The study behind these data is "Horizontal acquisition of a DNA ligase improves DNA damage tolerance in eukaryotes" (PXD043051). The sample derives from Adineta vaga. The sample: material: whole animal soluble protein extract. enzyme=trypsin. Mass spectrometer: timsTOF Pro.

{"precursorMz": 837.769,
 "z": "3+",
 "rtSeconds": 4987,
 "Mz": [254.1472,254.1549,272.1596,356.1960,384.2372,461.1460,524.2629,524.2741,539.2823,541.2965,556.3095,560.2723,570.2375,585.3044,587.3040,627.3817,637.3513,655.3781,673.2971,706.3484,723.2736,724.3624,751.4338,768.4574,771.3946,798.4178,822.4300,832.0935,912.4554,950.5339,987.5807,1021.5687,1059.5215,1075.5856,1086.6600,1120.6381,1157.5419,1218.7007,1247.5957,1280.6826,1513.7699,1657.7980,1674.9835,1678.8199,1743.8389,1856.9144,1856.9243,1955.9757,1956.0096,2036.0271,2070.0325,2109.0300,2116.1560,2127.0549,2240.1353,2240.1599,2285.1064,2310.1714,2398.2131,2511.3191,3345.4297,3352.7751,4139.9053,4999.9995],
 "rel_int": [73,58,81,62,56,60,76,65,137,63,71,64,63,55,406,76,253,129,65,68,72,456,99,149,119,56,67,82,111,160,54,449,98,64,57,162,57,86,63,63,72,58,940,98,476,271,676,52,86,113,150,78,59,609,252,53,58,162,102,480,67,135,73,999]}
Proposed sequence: LSALGNVIAC[+57.0215]NDYVALIHPDLDK, firm
Modified residues: carbamidomethylation on C10
Bond coverage: 12 of 22
Marked peaks: 254.1472 (b3-H2O), 272.1596 (b3), 356.1960 (internal ALGN), 461.1460 (internal AC[+57.0215]ND), 539.2823 (b6-NH3), 556.3095 (b6), 587.3040 (y5), 627.3817 (a7), 655.3781 (b7), 706.3484 (y6-H2O), 724.3624 (y6), 751.4338 (b8-NH3), 768.4574 (b8), 832.0935 (precursor-NH3(3+)), 950.5339 (y8), 1021.5687 (y9), 1120.6381 (y10), 1743.8389 (y15), 1856.9243 (y16), 1955.9757 (y17), 2070.0325 (y18), 2109.0300 (y19-H2O), 2127.0549 (y19), 2240.1353 (y20), 2398.2131 (y22)